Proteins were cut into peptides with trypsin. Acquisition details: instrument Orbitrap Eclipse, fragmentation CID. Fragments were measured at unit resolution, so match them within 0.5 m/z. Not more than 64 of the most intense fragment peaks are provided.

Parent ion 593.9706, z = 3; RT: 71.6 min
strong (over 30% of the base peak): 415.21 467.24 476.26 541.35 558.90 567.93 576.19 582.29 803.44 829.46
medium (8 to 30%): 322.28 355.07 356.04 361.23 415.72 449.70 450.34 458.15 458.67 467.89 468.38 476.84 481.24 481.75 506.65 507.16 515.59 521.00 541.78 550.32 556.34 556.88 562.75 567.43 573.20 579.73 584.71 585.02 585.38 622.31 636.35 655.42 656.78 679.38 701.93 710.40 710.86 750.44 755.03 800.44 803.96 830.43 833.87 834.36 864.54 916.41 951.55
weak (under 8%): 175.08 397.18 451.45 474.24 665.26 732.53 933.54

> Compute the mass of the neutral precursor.
1778.890 Da = 3 × (m/z − 1.00728).

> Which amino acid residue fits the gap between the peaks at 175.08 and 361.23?
Subtraction gives 186.15, which matches the residue mass of tryptophan (W) (186.08).

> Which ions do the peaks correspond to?
175.08 is y1; 361.23 is y2; 474.24 is y3; 829.46 is y6; 415.21 is y6^2+; 916.41 is y7; 458.67 is y7^2+; 579.73 is y10^2+; 656.78 is y12^2+; 622.31 is b3; 679.38 is b4; 750.44 is b5; 864.54 is b6; 951.55 is b7; 476.26 is b7^2+; 710.40 is b11^2+; 803.44 is b12^2+; 585.38 is y4-18; 933.54 is b7-18; 467.24 is b7-18^2+; 830.43 is y6 isotope

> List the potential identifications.
[TMTpro]-YPGGANSPEELWR
Posterior probability: 99%

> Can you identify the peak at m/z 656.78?
The peak at m/z 656.78 comes from y12^2+, that is, the last 12 residues (PGGANSPEELWR), charge 2+.

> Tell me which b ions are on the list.
b3, b4, b5, b6, b7, b11 and b12.

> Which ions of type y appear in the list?
y1, y2, y3, y6, y7, y10 and y12.

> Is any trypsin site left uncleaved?
There are none.